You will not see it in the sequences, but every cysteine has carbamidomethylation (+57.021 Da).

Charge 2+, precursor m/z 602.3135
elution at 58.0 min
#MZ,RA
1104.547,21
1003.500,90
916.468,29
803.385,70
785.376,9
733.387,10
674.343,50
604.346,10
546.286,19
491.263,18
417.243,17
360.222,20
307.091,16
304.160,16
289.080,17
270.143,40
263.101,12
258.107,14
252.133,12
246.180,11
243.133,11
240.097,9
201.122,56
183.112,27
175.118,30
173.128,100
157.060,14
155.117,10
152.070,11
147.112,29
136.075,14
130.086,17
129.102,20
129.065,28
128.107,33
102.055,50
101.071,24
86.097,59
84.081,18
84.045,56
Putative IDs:
1. VTSLEQEIER	99%
Modified residues: none
Chemical formula: C50H86N14O20
Error: -1.5 ppm
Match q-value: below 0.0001
Organism: Sparus aurata
Neutral mass: 1202.612 Da
Residues whose order the peaks leave open: none
Peaks accounted for:
175.118,y_1 +R
304.160,y_2 +E
417.243,y_3 +I
546.286,y_4 +E
674.343,y_5 +Q
803.385,y_6 +E
916.468,y_7 +L
1003.500,y_8 +S
1104.547,y_9 +T
201.122,b_2 +VT
785.376,y_6-H2O
183.112,b_2-H2O
270.143,b_3-H2O
173.128,a_2
240.097,internal EQ-H2O
243.133,internal LE
258.107,internal EQ
84.045,imm E-H2O
86.097,imm L/I
101.071,imm Q
102.055,imm E

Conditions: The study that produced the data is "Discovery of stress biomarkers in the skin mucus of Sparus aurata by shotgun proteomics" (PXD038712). The sample was prepared from Sparus aurata. Experimental condition: material: skin mucus; treatment: hypoxia. The peptides come from proteins digested with trypsin. The peptides were measured on Q Exactive.